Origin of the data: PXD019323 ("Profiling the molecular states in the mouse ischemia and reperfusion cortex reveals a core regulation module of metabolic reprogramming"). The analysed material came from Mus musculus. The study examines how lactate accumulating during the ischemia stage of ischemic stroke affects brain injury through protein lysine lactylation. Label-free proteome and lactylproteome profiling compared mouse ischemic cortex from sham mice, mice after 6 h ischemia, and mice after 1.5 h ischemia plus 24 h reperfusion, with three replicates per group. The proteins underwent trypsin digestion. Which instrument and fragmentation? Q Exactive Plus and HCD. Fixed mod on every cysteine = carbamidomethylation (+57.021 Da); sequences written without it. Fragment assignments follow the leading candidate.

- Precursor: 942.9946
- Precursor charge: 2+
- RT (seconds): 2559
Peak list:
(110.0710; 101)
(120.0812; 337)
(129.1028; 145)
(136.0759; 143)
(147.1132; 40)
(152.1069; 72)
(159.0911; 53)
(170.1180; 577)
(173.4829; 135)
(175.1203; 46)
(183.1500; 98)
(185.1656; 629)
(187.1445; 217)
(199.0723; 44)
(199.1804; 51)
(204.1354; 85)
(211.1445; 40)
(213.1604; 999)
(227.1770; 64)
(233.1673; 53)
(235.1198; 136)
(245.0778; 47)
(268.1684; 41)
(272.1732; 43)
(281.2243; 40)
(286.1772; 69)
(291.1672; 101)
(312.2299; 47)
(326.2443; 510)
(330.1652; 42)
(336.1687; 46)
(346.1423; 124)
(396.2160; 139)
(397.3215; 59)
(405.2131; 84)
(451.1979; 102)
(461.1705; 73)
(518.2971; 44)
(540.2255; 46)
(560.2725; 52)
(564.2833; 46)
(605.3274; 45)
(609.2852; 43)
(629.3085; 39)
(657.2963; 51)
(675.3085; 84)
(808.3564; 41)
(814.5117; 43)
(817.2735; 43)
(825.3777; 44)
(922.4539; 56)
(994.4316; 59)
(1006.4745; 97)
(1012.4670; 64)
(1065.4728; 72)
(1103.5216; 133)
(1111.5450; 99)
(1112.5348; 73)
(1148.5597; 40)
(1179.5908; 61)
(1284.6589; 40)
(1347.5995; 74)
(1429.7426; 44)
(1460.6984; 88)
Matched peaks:
110.0710  imm(H)
136.0759  imm(Y)
159.0911  imm(W)
185.1656  a2+
199.1804  internal LL-CO
213.1604  b2+
227.1770  internal LL
235.1198  internal PH
245.0778  internal DE
286.1772  internal AK(hib)
326.2443  b3+
336.1687  internal PHT
396.2160  y2+
451.1979  internal PHTD
540.2255  internal HTDW
1006.4745  y7+
1103.5216  y8+
1347.5995  y10+
1460.6984  y11+
Sequence: VLLVIDEPHTDWAK(hib)Y
Certainty: high
Mods: hydroxyisobutyrylation on K14
Elemental formula: C89H133N19O26
Calculated monoisotopic mass: 1883.9669 Da
Mass error: +4.1 ppm
Share of listed intensity explained: 49%
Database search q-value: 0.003
Observed mass: 1883.975 Da
Termini: one end was not made by the enzyme
Residues the ladder does not order: V1-L2, D6-E7, H9-A13, K14-Y15